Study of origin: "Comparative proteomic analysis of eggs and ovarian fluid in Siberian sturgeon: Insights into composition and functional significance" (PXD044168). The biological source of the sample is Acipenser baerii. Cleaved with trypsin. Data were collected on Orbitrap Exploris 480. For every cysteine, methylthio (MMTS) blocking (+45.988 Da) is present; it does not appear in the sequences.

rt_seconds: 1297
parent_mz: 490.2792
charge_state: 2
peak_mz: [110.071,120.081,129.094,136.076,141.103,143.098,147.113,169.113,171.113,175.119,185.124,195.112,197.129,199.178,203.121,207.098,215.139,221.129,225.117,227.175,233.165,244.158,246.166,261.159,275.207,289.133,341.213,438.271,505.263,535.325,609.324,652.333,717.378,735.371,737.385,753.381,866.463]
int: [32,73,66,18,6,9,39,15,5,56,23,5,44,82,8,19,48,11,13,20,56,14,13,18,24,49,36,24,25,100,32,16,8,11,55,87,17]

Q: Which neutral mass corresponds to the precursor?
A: 978.544 Da, i.e. (m/z − 1.00728) × 2.

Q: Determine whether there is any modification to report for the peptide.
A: Yes. The peptide carries the following: deamidation on N5.

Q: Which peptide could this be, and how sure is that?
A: IITFN(+0.98)DKK [0.95]

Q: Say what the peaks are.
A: imm F at 120.081, y1 at 147.113, a2 at 199.178, b2 at 227.175, y2 at 275.207, y4 at 505.263, y5 at 652.333, y6-H2O at 735.371, y6 at 753.381, y7 at 866.463

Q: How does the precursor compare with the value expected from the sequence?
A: The theoretical value, m/z 490.2766, yields a relative error of +5.4 ppm.

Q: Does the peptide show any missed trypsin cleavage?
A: Count: 1. Location: after K7.

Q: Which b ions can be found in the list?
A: b2.